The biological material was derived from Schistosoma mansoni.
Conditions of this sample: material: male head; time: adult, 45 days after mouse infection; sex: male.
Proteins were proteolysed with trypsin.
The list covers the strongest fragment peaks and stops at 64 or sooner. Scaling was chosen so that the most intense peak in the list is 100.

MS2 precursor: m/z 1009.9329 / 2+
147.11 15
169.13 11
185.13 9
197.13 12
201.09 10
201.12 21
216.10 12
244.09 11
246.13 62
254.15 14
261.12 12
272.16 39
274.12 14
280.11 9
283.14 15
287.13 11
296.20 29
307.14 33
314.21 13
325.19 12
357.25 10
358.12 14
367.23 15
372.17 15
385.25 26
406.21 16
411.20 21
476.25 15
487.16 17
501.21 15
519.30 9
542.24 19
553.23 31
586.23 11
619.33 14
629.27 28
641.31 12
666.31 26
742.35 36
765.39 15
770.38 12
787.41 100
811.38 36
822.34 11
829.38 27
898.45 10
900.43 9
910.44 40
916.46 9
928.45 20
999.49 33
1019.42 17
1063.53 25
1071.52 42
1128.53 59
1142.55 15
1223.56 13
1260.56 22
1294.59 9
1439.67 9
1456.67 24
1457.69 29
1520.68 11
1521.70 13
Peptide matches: {"C[Carbamidomethyl]IQDDNMAPYYELVC[Carbamidomethyl]K": "good, 90%"}
Modifications: carbamidomethylation on C1 and carbamidomethylation on C15
Chemical formula: C86H131N21O29S3
Calculated monoisotopic mass: 2017.8584 Da
Mass error: -3.5 ppm
Intensity explained: 16%
Protein's organism: Schistosoma mansoni
Ion assignments:
147.11 15 y1
169.13 11 unassigned
185.13 9 unassigned
197.13 12 unassigned
201.09 10 unassigned
201.12 21 unassigned
216.10 12 unassigned
244.09 11 unassigned
246.13 62 a2
254.15 14 unassigned
261.12 12 unassigned
272.16 39 unassigned
274.12 14 b2
280.11 9 unassigned
283.14 15 unassigned
287.13 11 unassigned
296.20 29 unassigned
307.14 33 y2
314.21 13 unassigned
325.19 12 unassigned
357.25 10 unassigned
358.12 14 unassigned
367.23 15 unassigned
372.17 15 unassigned
385.25 26 unassigned
406.21 16 y3
411.20 21 unassigned
476.25 15 unassigned
487.16 17 unassigned
501.21 15 unassigned
519.30 9 y4
542.24 19 unassigned
553.23 31 unassigned
586.23 11 unassigned
619.33 14 unassigned
629.27 28 unassigned
641.31 12 unassigned
666.31 26 unassigned
742.35 36 unassigned
765.39 15 unassigned
770.38 12 unassigned
787.41 100 unassigned
811.38 36 unassigned
822.34 11 unassigned
829.38 27 unassigned
898.45 10 unassigned
900.43 9 unassigned
910.44 40 unassigned
916.46 9 unassigned
928.45 20 unassigned
999.49 33 unassigned
1019.42 17 unassigned
1063.53 25 unassigned
1071.52 42 y8
1128.53 59 unassigned
1142.55 15 y9
1223.56 13 unassigned
1260.56 22 unassigned
1294.59 9 unassigned
1439.67 9 unassigned
1456.67 24 unassigned
1457.69 29 unassigned
1520.68 11 unassigned
1521.70 13 unassigned
Likely co-fragmented peptide: ISLALPVGAIM[Oxidation]NC[Carbamidomethyl]ADNSGAK (2+), giving 201.12 b2, 314.21 b3, 385.25 b4, 476.25 y5, 822.34 y8, 1520.68 y15